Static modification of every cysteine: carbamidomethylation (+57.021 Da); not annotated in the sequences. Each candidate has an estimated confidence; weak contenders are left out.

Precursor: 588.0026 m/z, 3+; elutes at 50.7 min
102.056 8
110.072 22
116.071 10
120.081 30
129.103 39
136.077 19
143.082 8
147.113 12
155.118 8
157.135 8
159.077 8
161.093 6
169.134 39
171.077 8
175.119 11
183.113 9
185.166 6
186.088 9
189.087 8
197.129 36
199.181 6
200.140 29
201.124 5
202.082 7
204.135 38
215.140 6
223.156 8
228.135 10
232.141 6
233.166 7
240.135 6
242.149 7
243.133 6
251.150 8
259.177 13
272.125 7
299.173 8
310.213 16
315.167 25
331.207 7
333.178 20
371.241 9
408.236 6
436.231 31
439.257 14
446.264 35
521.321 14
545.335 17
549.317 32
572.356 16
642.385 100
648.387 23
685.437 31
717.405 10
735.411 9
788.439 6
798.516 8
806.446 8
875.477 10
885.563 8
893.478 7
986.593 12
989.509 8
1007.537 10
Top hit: GQIHIVSASNIPVLEGK
Probability correct: 99%
Mods: none
Monoisotopic mass: 1760.9785 Da
Observed mass: 1760.986 Da
Order taken from the database: G1-Q2
Fragment ions:
147.113 → y_1
204.135 → y_2
333.178 → y_3
446.264 → y_4
545.335 → y_5
642.385 → y_6
186.088 → b_2
299.173 → b_3
436.231 → b_4
549.317 → b_5
648.387 → b_6
735.411 → b_7
806.446 → b_8
893.478 → b_9
1007.537 → b_10
129.103 → y_1-H2O
315.167 → y_3-H2O
717.405 → b_7-H2O
788.439 → b_8-H2O
875.477 → b_9-H2O
408.236 → a_4
521.321 → a_5
159.077 → internal SA
169.134 → internal PV-CO
197.129 → internal PV
200.140 → internal NI-CO
202.082 → internal SN
215.140 → internal LE-CO
223.156 → internal IH-CO
228.135 → internal NI
242.149 → internal QI
243.133 → internal LE
251.150 → internal IH
310.213 → internal IPV
439.257 → internal PVLE
102.056 → immonium E
110.072 → immonium H

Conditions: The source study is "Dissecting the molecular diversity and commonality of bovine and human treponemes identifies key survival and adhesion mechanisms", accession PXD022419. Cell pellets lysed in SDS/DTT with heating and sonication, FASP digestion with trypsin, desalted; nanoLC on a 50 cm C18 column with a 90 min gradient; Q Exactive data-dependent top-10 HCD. Sample details: material: cell pellet. Proteolytic enzyme: trypsin. Spectra from Q Exactive.